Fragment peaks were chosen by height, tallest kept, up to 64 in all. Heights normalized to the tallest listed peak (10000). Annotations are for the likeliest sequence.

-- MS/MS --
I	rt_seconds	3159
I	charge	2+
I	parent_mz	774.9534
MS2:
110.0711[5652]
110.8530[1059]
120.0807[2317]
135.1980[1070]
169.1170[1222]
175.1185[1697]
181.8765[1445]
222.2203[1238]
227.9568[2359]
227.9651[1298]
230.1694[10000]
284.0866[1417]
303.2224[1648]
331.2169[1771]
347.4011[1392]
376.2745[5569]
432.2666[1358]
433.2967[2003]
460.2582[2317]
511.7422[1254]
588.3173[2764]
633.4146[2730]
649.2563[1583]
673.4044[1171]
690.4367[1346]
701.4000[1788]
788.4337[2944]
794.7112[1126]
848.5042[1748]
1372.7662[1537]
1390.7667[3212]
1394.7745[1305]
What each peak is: 230.1694 -> intact tag, 303.2224 -> a1, 331.2169 -> b1, 376.2745 -> y1, 432.2666 -> a2, 460.2582 -> b2, 588.3173 -> b3, 673.4044 -> y4-NH3, 690.4367 -> y4, 701.4000 -> b4, 788.4337 -> b5, 848.5042 -> y6
Best hit: [TMT6plex]-TEQLSASNLK[TMT6plex]
Posterior probability: 99%
PTMs: a TMT 6/10/11-plex tag on the N-terminus and a TMT 6/10/11-plex tag on K10
Mass error: -0.1 ppm
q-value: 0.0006
Protein's organism: Drosophila melanogaster
Neutral mass: 1547.892 Da
Stretches of unproven order: S7-L9

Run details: Species of origin: Drosophila melanogaster. Experimental condition: material: embryos; time: 18-24 h after egg laying; extract: anti-HA immunoprecipitation; mixed conditions: BRWD3-HA IP and Oregon-R control IP, 3 replicates each. Cleaved with trypsin. How were the spectra acquired? On Orbitrap Fusion, using HCD.